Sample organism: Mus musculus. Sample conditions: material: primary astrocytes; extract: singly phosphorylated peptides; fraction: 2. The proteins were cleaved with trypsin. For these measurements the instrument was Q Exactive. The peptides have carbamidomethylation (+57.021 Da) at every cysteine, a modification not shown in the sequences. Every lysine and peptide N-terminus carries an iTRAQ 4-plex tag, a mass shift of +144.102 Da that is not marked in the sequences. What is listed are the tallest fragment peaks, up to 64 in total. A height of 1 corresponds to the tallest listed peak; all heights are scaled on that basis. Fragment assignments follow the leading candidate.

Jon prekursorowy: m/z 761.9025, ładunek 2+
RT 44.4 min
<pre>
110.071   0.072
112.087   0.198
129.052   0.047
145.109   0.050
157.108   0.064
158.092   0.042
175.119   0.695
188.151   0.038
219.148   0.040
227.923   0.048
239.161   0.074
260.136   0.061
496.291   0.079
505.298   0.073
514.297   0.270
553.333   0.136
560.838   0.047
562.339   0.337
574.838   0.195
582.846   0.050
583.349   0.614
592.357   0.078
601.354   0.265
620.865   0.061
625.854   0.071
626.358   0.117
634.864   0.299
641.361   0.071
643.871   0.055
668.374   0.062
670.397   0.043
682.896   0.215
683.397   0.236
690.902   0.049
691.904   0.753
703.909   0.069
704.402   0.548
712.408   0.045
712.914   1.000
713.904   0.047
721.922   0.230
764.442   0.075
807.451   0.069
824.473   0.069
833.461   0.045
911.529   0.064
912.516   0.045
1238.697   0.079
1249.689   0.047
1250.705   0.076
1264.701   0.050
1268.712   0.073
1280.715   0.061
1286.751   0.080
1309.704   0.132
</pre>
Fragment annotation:
  112.087 imm R-17
  145.109 intact tag
  157.108 y1-18
  158.092 y1-17
  175.119 y1
  260.136 b1
  496.291 y4-18
  514.297 y4
  583.349 y9-98^2+
  601.354 b3-98
  625.854 b9-98^2+
  670.397 y5
  712.914 prec-98^2+
  807.451 y7-17
  824.473 y7
  911.529 b6-98
  1250.705 b9-98
Matches:
#1 DKS(ph)PGRPLER - 0.99
Modifications: phosphorylation on S3 | Elemental formula: C56[13C]6H108N19[15N]2O21P | Explained intensity: 44% | Species: Mus musculus | Observed mass: 1521.790 Da